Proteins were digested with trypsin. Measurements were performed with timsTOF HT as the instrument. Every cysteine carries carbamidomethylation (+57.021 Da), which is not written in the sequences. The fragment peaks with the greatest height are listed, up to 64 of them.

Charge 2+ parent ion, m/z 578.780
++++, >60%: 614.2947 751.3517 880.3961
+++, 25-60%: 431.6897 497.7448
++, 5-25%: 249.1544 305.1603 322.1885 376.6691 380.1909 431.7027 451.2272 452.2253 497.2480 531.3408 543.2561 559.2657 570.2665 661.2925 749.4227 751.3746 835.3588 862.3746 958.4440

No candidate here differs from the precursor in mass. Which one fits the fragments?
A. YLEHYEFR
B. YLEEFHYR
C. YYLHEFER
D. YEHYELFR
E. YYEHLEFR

Choice A (YLEHYEFR). Matches among the b and y ions: 8 for A, 3 for B, 2 for C, 3 for D and 4 for E.

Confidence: 99%
Ions assigned:
* 322.1885 = y2 +FR
* 451.2272 = y3 +E
* 614.2947 = y4 +Y
* 751.3517 = y5 +H
* 880.3961 = y6 +E
* 497.2480 = y7++ +L
* 543.2561 = b4
* 835.3588 = b6 +YE
* 305.1603 = y2-NH3
* 862.3746 = y6-H2O
* 431.6897 = y6-H2O++
* 570.2665 = p-NH3++
* 380.1909 = int(LEH)